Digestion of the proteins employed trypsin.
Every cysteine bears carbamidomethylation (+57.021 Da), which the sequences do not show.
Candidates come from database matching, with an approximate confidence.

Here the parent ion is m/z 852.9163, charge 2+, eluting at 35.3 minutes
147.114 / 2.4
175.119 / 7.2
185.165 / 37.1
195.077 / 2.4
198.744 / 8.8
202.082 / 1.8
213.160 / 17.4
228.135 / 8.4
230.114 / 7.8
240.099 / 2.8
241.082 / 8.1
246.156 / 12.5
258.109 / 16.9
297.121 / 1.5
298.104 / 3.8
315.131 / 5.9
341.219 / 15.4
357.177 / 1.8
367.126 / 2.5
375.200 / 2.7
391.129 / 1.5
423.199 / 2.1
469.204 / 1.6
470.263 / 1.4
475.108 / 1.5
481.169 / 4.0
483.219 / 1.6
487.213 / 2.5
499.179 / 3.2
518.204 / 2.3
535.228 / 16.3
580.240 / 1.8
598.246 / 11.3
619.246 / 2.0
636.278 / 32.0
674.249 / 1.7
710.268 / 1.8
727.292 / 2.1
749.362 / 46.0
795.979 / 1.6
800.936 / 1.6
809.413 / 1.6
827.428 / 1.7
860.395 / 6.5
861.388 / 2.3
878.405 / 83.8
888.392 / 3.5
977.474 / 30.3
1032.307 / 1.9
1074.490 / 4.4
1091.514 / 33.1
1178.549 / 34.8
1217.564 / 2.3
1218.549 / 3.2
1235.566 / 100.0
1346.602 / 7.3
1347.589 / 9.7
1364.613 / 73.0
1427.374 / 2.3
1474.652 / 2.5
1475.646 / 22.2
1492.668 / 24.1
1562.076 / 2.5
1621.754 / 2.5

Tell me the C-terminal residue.
Arginine, i.e. R.

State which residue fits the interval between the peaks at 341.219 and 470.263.
The gap is 129.044, which matches glutamate (E), residue mass 129.043.

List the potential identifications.
IVQEGSNVELTCEAR (confidence 0.99)

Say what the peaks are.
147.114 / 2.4 [unassigned]
175.119 / 7.2 [y1]
185.165 / 37.1 [a2]
195.077 / 2.4 [unassigned]
198.744 / 8.8 [unassigned]
202.082 / 1.8 [int. SN]
213.160 / 17.4 [b2]
228.135 / 8.4 [int. VQ]
230.114 / 7.8 [int. QE-CO]
240.099 / 2.8 [int. QE-H2O]
241.082 / 8.1 [unassigned]
246.156 / 12.5 [y2]
258.109 / 16.9 [int. QE]
297.121 / 1.5 [int. QEG-H2O]
298.104 / 3.8 [unassigned]
315.131 / 5.9 [int. QEG]
341.219 / 15.4 [b3]
357.177 / 1.8 [int. VQE]
367.126 / 2.5 [unassigned]
375.200 / 2.7 [y3]
391.129 / 1.5 [int. TCE]
423.199 / 2.1 [unassigned]
469.204 / 1.6 [unassigned]
470.263 / 1.4 [b4]
475.108 / 1.5 [unassigned]
481.169 / 4.0 [unassigned]
483.219 / 1.6 [unassigned]
487.213 / 2.5 [unassigned]
499.179 / 3.2 [unassigned]
518.204 / 2.3 [y4-NH3]
535.228 / 16.3 [y4]
580.240 / 1.8 [unassigned]
598.246 / 11.3 [unassigned]
619.246 / 2.0 [y5-NH3]
636.278 / 32.0 [y5]
674.249 / 1.7 [unassigned]
710.268 / 1.8 [unassigned]
727.292 / 2.1 [unassigned]
749.362 / 46.0 [y6]
795.979 / 1.6 [unassigned]
800.936 / 1.6 [unassigned]
809.413 / 1.6 [b8-H2O]
827.428 / 1.7 [b8]
860.395 / 6.5 [y7-H2O]
861.388 / 2.3 [unassigned]
878.405 / 83.8 [y7]
888.392 / 3.5 [unassigned]
977.474 / 30.3 [y8]
1032.307 / 1.9 [unassigned]
1074.490 / 4.4 [y9-NH3]
1091.514 / 33.1 [y9]
1178.549 / 34.8 [y10]
1217.564 / 2.3 [y11-H2O]
1218.549 / 3.2 [y11-NH3]
1235.566 / 100.0 [y11]
1346.602 / 7.3 [y12-H2O]
1347.589 / 9.7 [y12-NH3]
1364.613 / 73.0 [y12]
1427.374 / 2.3 [unassigned]
1474.652 / 2.5 [y13-H2O]
1475.646 / 22.2 [y13-NH3]
1492.668 / 24.1 [y13]
1562.076 / 2.5 [unassigned]
1621.754 / 2.5 [unassigned]

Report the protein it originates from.
Basement membrane-specific heparan sulfate proteoglycan core protein (A0A5K4F322), residues 5733 to 5747 (other genes whose proteins hold it: 1).